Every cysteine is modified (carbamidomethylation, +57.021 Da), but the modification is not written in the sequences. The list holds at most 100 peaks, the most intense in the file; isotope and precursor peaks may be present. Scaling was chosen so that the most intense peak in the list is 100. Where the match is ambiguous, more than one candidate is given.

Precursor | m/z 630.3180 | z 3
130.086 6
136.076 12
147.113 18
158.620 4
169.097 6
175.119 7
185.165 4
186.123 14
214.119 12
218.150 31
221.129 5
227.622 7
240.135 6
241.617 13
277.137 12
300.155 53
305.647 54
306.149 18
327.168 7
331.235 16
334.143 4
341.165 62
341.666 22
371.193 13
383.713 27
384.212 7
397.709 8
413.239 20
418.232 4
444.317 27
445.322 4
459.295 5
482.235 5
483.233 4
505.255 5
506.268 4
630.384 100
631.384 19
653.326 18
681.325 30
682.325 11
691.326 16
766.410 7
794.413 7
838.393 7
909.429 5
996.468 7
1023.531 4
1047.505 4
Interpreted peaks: y1 (147.113) | y4 (418.232) | y5 (505.255) | y7 (691.326) | y8 (838.393) | y9 (909.429) | y10 (996.468) | b4 (482.235) | b4^2 (241.617) | b5^2 (277.137) | b6^2 (305.647) | b7 (681.325) | b7^2 (341.165) | b8 (794.413) | b8^2 (397.709) | y1-17 (130.086) | a7 (653.326) | a8 (766.410) | b6^2 iso1 (306.149) | b7^2 iso1 (341.666) | b7 iso1 (682.325)
ID: RMGHAGAIVSAFGESAAEK
Est. probability: 0.98
Modifications: none
Chemical formula: C80H129N25O26S
Monoisotopic mass: 1887.9261 Da
Precursor error: +3.2 ppm
Matched intensity: 44%
Cleavages seen: 12 of 18
Precursor neutral mass: 1887.932 Da
Residues whose order the peaks leave open: R1-H4, G13-E14, A16-E18

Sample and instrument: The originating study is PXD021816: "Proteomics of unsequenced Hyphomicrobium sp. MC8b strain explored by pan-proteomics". Sample: Hyphomicrobium sp. MC8b. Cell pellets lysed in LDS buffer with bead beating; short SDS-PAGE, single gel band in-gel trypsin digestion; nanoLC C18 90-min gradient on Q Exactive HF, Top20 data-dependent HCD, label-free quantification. Sample conditions: strain: MC8b; material: cells; medium: mineral minimal medium; time: exponential phase; genome: PRJEB40967. Digestion protease: trypsin. Instrument = Q Exactive HF.